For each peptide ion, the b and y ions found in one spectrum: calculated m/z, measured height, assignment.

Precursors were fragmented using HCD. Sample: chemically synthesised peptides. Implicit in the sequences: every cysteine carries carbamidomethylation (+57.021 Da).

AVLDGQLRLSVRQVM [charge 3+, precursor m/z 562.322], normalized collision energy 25
150.058: 2 = y1
171.113: 16 = b2
284.197: 3 = b3
360.197: 1 = y6++
399.224: 1 = b4
427.248: 1 = b8++
494.790: 1 = y8++
551.332: 1 = y9++
615.361: 1 = y10++
632.355: 1 = y5
643.872: 15 = y11++
701.385: 33 = y12++
718.920: 1 = b13++
757.927: 100 = y13++
768.454: 1 = b14++
807.461: 1 = y14++

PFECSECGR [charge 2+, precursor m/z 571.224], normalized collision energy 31
175.119: 16 = y1
232.140: 6 = y2
245.128: 42 = b2
374.171: 23 = b3
384.642: 7 = y6++
392.171: 10 = y3
521.214: 10 = y4
522.697: 12 = y8++
608.246: 28 = y5
768.276: 53 = y6
897.319: 100 = y7
1044.387: 66 = y8

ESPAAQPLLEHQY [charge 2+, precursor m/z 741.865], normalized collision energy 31
182.081: 1 = y1
217.082: 4 = b2
310.140: 5 = y2
314.135: 1 = b3
385.172: 5 = b4
447.199: 26 = y3
450.235: 3 = y7++
456.209: 9 = b5
514.264: 1 = y8++
576.241: 11 = y4
584.267: 7 = b6
633.828: 32 = y11++
677.344: 1 = y12++
689.325: 11 = y5
802.409: 4 = y6
899.462: 100 = y7
907.488: 1 = b9
1027.521: 5 = y8
1098.558: 17 = y9
1169.595: 9 = y10
1266.648: 7 = y11

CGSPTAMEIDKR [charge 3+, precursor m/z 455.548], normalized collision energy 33
152.111: 3 = y2++
175.119: 31 = y1
209.624: 1 = y3++
218.059: 23 = b2
266.166: 6 = y4++
303.214: 100 = y2
305.091: 32 = b3
330.687: 3 = y5++
396.208: 14 = y6++
418.241: 25 = y3
431.726: 9 = y7++
482.250: 14 = y8++
503.192: 4 = b5
530.776: 30 = y9++
531.325: 21 = y4
602.803: 4 = y11++
660.367: 48 = y5
705.269: 2 = b7
791.408: 27 = y6
834.312: 1 = b8
862.445: 23 = y7
963.493: 15 = y8
1060.546: 2 = y9

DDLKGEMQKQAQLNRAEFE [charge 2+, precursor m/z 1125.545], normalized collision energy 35
148.060: 5 = y1
231.061: 48 = b2
295.129: 15 = y2
344.145: 27 = b3
472.240: 12 = b4
529.262: 44 = b5
651.310: 33 = y5
658.304: 78 = b6
667.347: 4 = y11++
743.372: 5 = b13++
765.353: 65 = y6
789.345: 27 = b7
796.896: 6 = y13++
800.393: 2 = b14++
861.417: 8 = y14++
878.437: 73 = y7
878.444: 73 = b15++
889.928: 43 = y15++
913.963: 12 = b16++
917.403: 19 = b8
953.976: 69 = y16++
978.484: 37 = b17++
1006.495: 53 = y8
1010.518: 98 = y17++
1045.498: 23 = b9
1052.018: 17 = b18++
1068.031: 26 = y18++
1077.532: 100 = y9
1173.557: 11 = b10
1205.591: 83 = y10
1244.594: 7 = b11
1333.686: 50 = y11
1461.745: 16 = y12
1485.737: 4 = b13
1592.785: 4 = y13

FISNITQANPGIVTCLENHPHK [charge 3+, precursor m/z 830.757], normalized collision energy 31
147.113: 23 = y1
261.160: 90 = b2
284.172: 8 = y2
348.192: 16 = b3
381.224: 58 = y3
462.235: 36 = b4
517.745: 8 = y8++
518.283: 20 = y4
568.269: 7 = y9++
575.319: 25 = b5
617.803: 9 = y10++
632.326: 22 = y5
674.346: 12 = y11++
751.383: 100 = y13++
761.369: 25 = y6
804.425: 12 = b7
808.404: 27 = y14++
843.923: 29 = y15++
874.453: 20 = y7
958.476: 50 = y17++
1034.484: 30 = y8
1115.555: 28 = y20++
1135.531: 57 = y9
1234.600: 55 = y10
1404.705: 12 = y12
1501.758: 62 = y13

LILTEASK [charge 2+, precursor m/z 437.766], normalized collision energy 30
147.113: 3 = y1
227.175: 21 = b2
234.145: 11 = y2
305.182: 13 = y3
324.682: 1 = y6++
340.259: 1 = b3
381.224: 1 = y7++
434.225: 9 = y4
535.272: 25 = y5
648.356: 100 = y6
761.440: 13 = y7

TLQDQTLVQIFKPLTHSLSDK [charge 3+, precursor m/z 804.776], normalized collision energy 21
147.113: 9 = y1
215.139: 69 = b2
343.198: 22 = b3
458.225: 8 = b4
499.269: 7 = y9++
563.317: 5 = y10++
586.283: 7 = b5
636.851: 4 = y11++
687.331: 4 = b6
693.393: 5 = y12++
757.422: 17 = y13++
800.415: 9 = b7
806.956: 17 = y14++
863.499: 23 = y15++
863.991: 17 = b15++
899.483: 4 = b8
914.022: 34 = y16++
978.052: 19 = y17++
997.531: 12 = y9
1027.542: 11 = b9
1035.565: 86 = y18++
1099.594: 100 = y19++

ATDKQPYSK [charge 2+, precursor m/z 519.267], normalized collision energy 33
147.113: 100 = y1
173.092: 24 = b2
234.145: 56 = y2
397.208: 8 = y3
416.214: 7 = b4
433.224: 8 = y7++
483.748: 8 = y8++
494.261: 61 = y4